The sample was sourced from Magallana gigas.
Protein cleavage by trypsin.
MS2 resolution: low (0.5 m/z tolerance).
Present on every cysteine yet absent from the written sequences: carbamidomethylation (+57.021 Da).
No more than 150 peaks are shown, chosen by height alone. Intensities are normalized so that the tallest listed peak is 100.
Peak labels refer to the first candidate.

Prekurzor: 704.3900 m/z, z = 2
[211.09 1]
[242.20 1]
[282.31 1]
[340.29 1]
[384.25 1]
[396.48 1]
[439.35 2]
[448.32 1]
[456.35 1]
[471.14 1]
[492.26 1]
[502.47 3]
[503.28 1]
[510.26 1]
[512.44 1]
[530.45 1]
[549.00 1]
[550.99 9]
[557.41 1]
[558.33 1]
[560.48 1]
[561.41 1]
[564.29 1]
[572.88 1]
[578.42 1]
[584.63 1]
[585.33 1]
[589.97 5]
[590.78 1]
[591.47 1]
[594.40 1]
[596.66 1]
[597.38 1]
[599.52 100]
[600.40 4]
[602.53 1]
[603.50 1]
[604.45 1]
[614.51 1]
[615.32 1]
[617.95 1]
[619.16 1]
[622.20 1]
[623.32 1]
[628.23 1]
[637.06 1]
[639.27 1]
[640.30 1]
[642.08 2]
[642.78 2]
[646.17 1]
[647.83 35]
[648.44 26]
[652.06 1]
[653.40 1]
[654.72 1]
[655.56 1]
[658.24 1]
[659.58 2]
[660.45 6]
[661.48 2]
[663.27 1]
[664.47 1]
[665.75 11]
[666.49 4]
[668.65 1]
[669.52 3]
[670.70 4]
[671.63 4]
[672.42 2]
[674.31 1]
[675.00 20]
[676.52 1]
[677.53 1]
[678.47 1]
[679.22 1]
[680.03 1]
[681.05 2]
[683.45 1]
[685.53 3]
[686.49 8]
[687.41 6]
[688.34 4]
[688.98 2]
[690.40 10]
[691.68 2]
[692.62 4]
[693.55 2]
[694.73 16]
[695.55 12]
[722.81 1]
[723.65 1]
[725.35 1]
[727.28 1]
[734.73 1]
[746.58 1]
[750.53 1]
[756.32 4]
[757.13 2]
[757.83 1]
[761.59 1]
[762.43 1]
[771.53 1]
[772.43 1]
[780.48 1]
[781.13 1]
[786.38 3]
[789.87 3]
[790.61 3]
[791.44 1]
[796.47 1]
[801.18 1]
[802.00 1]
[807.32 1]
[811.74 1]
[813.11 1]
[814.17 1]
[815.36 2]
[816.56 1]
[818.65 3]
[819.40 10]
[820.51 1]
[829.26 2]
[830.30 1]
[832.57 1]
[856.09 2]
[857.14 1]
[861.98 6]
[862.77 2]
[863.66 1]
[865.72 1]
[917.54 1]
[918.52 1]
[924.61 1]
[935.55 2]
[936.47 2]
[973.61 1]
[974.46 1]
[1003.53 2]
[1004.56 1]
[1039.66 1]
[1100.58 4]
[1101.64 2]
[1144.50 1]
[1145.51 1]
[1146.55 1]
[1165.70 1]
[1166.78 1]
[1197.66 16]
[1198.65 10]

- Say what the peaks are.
  - 819.40: y8
- 1100.58: y11
- 550.99: y11^2
- 1197.66: y12
- 599.52: y12^2
- 647.83: y13^2
- 786.38: a9
- 820.51: y8 M+1
- 1101.64: y11 M+1
- 1198.65: y12 M+1

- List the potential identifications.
  IPPPPSGPAPQPPR [almost certain]

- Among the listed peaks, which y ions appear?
  y8, y11, y12 and y13.

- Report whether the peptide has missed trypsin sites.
  No.

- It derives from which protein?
  SH3 domain-containing protein (A0A8W8NMK0), residues 226 to 239 (not unique: other genes encoding it, 3).